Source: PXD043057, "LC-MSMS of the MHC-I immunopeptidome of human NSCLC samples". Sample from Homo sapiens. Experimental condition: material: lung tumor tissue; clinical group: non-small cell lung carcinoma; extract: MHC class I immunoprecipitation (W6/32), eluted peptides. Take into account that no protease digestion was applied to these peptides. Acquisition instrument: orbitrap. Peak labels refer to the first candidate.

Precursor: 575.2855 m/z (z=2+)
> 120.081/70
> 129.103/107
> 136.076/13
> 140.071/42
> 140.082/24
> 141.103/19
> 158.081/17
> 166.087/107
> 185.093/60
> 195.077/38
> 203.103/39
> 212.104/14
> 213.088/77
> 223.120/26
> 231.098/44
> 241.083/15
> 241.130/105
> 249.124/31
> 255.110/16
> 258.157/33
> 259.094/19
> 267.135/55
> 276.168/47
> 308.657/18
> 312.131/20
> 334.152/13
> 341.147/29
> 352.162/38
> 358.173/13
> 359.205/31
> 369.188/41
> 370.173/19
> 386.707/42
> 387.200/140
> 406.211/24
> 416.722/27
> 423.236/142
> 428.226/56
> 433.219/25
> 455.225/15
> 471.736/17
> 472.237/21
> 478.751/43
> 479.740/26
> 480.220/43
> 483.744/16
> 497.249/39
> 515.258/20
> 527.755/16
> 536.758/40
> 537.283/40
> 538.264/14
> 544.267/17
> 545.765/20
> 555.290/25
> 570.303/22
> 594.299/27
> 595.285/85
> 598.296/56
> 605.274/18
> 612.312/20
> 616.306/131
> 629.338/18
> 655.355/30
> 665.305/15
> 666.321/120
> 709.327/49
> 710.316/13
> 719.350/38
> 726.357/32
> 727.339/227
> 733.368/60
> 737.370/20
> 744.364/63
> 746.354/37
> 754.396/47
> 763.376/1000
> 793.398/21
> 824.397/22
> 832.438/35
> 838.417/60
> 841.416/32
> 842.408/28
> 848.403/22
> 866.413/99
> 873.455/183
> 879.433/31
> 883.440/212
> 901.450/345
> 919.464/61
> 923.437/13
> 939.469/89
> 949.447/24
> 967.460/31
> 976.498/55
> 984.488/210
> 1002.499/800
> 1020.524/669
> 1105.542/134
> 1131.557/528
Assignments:
m/z 763.376: y7
m/z 1020.524: y9
m/z 727.339: b7
m/z 883.440: b8
m/z 984.488: b9
m/z 423.236: y3
m/z 387.200: b3
m/z 666.321: y6
m/z 166.087: y1
m/z 866.413: b8-NH3
m/z 595.285: y5
m/z 213.088: b2-H2O
m/z 120.081: imm. F
m/z 598.296: internal PAGDRT
m/z 267.135: y2
m/z 709.327: b7-H2O
m/z 231.098: b2
m/z 369.188: b3-H2O
m/z 537.283: b5-H2O
m/z 497.249: internal PAGDR
m/z 203.103: a2
m/z 746.354: y7-NH3
m/z 258.157: internal TR
m/z 249.124: y2-H2O
m/z 359.205: a3
m/z 967.460: b9-NH3
m/z 341.147: internal PAGD
m/z 594.299: b6-H2O
m/z 555.290: b5
m/z 433.219: b8-H2O^2+
m/z 406.211: y3-NH3
m/z 612.312: b6
m/z 370.173: b3-NH3
m/z 483.744: b9-H2O^2+
m/z 538.264: y4
m/z 710.316: b7-NH3
Sequences that fit:
1. ETRPAGDRTF	99%
Formula: C48H76N16O17 | Theoretical neutral mass: 1148.5574 Da | Bonds covered: 9 of 9 | Source protein: HLA class I histocompatibility antigen, B alpha chain (HLA-B, P01889) | Location: 256-265 | Measured neutral mass: 1148.556 Da | Residues whose order the peaks leave open: none